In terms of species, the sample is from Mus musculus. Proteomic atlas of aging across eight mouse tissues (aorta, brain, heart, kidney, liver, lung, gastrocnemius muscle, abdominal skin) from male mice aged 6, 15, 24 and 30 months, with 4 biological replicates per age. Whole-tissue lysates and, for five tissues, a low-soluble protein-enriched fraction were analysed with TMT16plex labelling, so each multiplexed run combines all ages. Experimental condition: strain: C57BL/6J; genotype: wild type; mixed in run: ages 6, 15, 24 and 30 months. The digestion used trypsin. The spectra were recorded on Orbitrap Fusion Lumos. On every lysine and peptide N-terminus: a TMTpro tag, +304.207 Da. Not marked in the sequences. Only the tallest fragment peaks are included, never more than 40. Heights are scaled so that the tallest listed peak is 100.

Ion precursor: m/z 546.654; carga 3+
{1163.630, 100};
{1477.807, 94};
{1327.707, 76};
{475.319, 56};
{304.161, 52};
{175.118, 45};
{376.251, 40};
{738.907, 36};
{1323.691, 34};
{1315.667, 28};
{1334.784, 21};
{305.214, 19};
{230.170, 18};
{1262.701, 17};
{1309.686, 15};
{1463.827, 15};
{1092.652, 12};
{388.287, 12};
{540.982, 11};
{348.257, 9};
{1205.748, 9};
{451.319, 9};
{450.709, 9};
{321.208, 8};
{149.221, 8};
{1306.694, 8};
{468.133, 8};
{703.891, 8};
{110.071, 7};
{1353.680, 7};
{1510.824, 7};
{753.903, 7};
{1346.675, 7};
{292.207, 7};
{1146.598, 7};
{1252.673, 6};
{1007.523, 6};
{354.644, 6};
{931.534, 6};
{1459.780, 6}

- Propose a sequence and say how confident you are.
  AVPSKNEER
Estimated probability: 0.95

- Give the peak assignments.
  175.118 [y1] | 304.161 [y2] | 305.214 [tag ion] | 348.257 [a1] | 376.251 [b1] | 475.319 [b2] | 540.982 [parent-17^3] | 1146.598 [y7-17] | 1163.630 [y7] | 1205.748 [b6] | 1262.701 [y8] | 1334.784 [b7] | 1463.827 [b8]

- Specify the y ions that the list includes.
  y1, y2, y7 and y8.

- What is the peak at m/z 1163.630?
  m/z 1163.630 is due to y7, that is, the last 7 residues (PSKNEER), charge 1+.

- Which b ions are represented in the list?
  b1, b2, b6, b7 and b8.